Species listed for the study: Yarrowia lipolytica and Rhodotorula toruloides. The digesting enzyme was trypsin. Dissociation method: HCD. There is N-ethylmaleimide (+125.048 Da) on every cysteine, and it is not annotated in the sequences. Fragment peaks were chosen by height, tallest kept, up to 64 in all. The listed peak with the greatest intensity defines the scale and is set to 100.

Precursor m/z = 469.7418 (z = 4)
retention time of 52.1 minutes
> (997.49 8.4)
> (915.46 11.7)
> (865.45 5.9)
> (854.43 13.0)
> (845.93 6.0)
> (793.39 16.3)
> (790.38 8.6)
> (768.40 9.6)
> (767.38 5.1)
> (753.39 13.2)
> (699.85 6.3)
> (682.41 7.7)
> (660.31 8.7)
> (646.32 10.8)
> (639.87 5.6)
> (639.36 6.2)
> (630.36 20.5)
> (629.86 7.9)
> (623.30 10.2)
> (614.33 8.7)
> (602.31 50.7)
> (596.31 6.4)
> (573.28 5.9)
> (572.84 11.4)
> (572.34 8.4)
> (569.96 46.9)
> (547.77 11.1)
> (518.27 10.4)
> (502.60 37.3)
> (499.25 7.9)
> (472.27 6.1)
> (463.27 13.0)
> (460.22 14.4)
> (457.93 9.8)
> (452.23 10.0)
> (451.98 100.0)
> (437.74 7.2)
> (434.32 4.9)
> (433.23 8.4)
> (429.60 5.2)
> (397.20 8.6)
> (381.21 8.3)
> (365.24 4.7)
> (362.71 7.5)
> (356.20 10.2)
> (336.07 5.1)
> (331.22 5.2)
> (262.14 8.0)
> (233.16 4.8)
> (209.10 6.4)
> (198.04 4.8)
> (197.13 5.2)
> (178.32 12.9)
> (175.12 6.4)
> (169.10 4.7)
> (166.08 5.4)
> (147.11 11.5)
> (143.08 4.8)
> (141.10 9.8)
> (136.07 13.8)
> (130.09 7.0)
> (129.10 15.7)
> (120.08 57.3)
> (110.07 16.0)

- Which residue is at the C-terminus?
  K, that is, lysine.

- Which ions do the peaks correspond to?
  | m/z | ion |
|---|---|
| 147.11 | y1 +K |
| 381.21 | y3 +AY |
| 518.27 | y4 +H |
| 646.32 | y5 +Q |
| 793.39 | y6 +F |
| 397.20 | y6^2 |
| 997.49 | y8 +GF |
| 499.25 | y8^2 |
| 547.77 | y9^2 +P |
| 753.39 | y13^2 |
| 502.60 | y13^3 |
| 854.43 | y15^2 +SD |
| 569.96 | y15^3 |
| 602.31 | y16^3 +P |
| 451.98 | y16^4 |
| 169.10 | b2 +AP |
| 356.20 | b7^2 |
| 129.10 | y1-H2O |
| 130.09 | y1-NH3 |
| 623.30 | b6-NH3 |
| 141.10 | a2 |
| 143.08 | internal AA |
| 209.10 | internal HA |
| 110.07 | immonium H |
| 120.08 | immonium F |
| 136.07 | immonium Y |

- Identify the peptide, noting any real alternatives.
  1. APSDLRAAPGFFQHAYK (prob. 0.99)